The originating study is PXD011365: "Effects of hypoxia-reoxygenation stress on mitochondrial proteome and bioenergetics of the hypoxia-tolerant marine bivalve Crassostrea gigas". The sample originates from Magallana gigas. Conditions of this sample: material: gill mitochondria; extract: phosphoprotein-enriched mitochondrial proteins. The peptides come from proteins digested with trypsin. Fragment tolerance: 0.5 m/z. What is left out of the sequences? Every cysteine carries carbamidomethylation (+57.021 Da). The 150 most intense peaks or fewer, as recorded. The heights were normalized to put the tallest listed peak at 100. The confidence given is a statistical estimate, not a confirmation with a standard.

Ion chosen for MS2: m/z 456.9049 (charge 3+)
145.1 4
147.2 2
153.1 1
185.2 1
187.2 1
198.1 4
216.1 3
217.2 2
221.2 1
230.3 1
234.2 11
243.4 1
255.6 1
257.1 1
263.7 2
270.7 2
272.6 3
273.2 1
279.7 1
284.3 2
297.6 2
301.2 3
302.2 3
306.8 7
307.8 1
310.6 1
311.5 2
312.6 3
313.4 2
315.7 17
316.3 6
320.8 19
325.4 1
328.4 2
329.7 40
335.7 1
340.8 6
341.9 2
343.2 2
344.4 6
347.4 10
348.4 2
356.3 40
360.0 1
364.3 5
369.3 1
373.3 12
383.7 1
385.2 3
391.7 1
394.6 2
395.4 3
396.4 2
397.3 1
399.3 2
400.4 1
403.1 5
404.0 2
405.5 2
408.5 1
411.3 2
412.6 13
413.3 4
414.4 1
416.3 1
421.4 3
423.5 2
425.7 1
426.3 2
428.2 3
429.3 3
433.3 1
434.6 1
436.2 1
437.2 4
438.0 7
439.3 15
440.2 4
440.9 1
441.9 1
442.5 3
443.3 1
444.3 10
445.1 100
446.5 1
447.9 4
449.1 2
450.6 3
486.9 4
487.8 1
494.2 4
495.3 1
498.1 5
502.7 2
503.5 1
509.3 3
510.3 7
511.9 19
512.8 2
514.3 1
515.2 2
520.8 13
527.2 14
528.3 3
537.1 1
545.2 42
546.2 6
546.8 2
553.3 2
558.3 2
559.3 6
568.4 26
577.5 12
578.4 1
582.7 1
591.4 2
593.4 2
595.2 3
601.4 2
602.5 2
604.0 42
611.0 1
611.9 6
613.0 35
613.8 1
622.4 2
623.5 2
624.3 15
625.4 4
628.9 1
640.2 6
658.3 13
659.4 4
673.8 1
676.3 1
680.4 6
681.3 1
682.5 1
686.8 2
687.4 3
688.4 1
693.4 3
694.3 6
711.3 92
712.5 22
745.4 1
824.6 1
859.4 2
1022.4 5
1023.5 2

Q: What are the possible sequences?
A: GSALDTLSNYLSK, probability 99%

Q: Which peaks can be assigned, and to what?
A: 145.1 b2, 147.2 y1, 198.1 b3-H2O, 234.2 y2, 320.8 b7-H2O²⁺, 329.7 b7²⁺, 347.4 y3 or y6-H2O²⁺, 356.3 y6²⁺, 373.3 b8²⁺, 412.6 y7²⁺, 444.3 b5, 510.3 y4, 511.9 b10²⁺ or y9-H2O²⁺, 520.8 y9²⁺, 527.2 b6-H2O, 528.3 b6-H2O M+1, 545.2 b6, 546.2 b6 M+1, 568.4 b11²⁺ or y10-H2O²⁺, 577.5 y10²⁺, 604.0 y11-H2O²⁺, 613.0 y11²⁺, 624.3 y5, 625.4 y5 M+1, 658.3 b7, 659.4 b7 M+1, 711.3 y6, 712.5 y6 M+1, 859.4 b9, 1022.4 b10

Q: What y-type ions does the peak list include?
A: y1, y2, y4, y5, y6, y7, y9, y10 and y11.

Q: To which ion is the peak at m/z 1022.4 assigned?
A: m/z 1022.4 = b10; the first 10 residues (GSALDTLSNY), charge 1+.

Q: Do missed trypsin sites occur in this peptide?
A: No.